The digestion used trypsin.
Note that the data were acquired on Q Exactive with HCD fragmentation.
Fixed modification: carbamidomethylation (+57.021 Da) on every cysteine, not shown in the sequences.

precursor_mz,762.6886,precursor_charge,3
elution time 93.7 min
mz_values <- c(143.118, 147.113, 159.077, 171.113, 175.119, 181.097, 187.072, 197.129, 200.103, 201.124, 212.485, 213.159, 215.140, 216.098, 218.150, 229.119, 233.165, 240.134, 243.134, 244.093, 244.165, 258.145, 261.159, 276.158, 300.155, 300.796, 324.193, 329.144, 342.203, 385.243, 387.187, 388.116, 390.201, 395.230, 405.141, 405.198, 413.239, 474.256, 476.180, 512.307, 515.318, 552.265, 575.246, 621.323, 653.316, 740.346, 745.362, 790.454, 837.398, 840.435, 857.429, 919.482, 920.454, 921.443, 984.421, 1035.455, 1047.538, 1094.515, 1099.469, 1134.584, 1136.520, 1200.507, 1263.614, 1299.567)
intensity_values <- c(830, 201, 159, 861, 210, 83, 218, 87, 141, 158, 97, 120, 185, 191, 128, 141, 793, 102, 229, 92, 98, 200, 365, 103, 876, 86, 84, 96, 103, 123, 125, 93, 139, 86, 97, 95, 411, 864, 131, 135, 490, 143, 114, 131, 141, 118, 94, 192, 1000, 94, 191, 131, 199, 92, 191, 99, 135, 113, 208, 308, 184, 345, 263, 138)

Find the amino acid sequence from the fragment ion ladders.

The precursor ion (m/z 762.6886, charge 3+) has a neutral mass of 2285.044 Da.

Here is the y series, read from the C-terminus and starting from water plus a proton (19.018):
y1 147.113: +128.095 = K
y2 276.158: +129.045 = E
y3 405.198: +129.040 = E
y4 552.265: +147.067 = F
y5 653.316: +101.051 = T
y6 740.346: +87.030 = S
y7 837.398: +97.052 = P
y9 1099.469: +262.071 = tentatively D + M(+15.99), or M + M, order unknown
y10 1200.507: +101.038 = T
y11 1299.567: +99.060 = V
What remains between the final y ion and the whole peptide (MH+)? 986.48 = an unresolved gap

b ions read from the N-terminal end; the starting point is a proton (1.007):
b2 171.113: +170.106 = tentatively A + V, or G + L/I, order unknown
b3 300.155: +129.042 = E
b4 413.239: +113.084 = L/I
b5 512.307: +99.068 = V

Joining the ladders at b 512.307 and y 1299.567: 475.18 = an unresolved gap

Partial sequence: {170.106}ELV{475.18}VT{262.071}PSTFEEK. Any L could be I.

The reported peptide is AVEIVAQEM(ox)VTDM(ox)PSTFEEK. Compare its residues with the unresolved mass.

AV weighs 170.106, for the gap of 170.106.
AQEM(ox) weighs 475.174, for the gap of 475.18.
DM(ox) weighs 262.062, for the gap of 262.071.
The peptide's calculated mass is 2285.044 Da.

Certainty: almost certain
Fragment ions: 143.118 [a2]; 147.113 [y1]; 171.113 [b2]; 200.103 [internal AQ]; 201.124 [internal VT]; 213.159 [internal IV]; 215.140 [internal EI-CO]; 229.119 [internal VE]; 243.134 [internal EI]; 258.145 [y2-H2O]; 276.158 [y2]; 300.155 [b3]; 324.193 [internal VEI-H2O]; 329.144 [internal AQE]; 342.203 [internal VEI]; 385.243 [a4]; 387.187 [y3-H2O]; 395.230 [b4-H2O]; 405.141 [internal QEM(ox)]; 405.198 [y3]; 413.239 [b4]; 476.180 [internal AQEM(ox)]; 512.307 [b5]; 552.265 [y4]; 653.316 [y5]; 740.346 [y6]; 837.398 [y7]; 1099.469 [y9]; 1200.507 [y10]; 1299.567 [y11]
Probable second peptide in the scan: FLESQEFQPSIAK (2+), giving 218.150 [y2]; 261.159 [b2]; 390.201 [b3]; 515.318 [y5]; 919.482 [y8]; 1134.584 [y10]; 1263.614 [y11]